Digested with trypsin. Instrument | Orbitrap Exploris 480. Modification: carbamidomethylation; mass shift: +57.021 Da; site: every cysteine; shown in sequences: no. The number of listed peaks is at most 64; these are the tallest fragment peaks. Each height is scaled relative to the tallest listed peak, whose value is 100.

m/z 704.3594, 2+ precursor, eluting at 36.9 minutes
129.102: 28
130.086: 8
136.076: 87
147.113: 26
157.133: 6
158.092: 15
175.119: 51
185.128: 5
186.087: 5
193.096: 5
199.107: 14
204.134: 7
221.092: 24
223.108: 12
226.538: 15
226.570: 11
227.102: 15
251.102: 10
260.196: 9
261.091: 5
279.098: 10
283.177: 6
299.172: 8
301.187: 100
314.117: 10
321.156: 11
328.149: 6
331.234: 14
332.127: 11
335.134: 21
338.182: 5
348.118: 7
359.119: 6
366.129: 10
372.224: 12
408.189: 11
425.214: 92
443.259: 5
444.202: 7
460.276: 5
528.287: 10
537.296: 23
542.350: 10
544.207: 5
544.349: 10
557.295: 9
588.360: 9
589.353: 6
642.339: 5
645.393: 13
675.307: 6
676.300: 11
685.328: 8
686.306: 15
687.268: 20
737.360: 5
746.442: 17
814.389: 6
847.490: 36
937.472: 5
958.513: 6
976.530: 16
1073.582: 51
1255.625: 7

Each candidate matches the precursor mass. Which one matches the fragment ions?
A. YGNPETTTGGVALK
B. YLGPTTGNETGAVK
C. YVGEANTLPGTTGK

Chosen: A (YGNPETTTGGVALK). Number of matched b and y ions: 12 for A, 1 for B and 2 for C.

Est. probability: 99%
Peaks accounted for: y(1) = 147.113 | y(2) = 260.196 | y(3) = 331.234 | y(6) = 544.349 | y(7) = 645.393 | y(8) = 746.442 | y(9) = 847.490 | y(10) = 976.530 | y(11) = 1073.582 | y(11)^2+ = 537.296 | b(2) = 221.092 | b(3) = 335.134 | y(1)-H2O = 129.102 | y(1)-NH3 = 130.086 | y(10)-H2O = 958.513 | y(11)-H2O^2+ = 528.287 | b(5)-NH3 = 544.207 | a(2) = 193.096 | int(PET) = 328.149 | Imm-Y = 136.076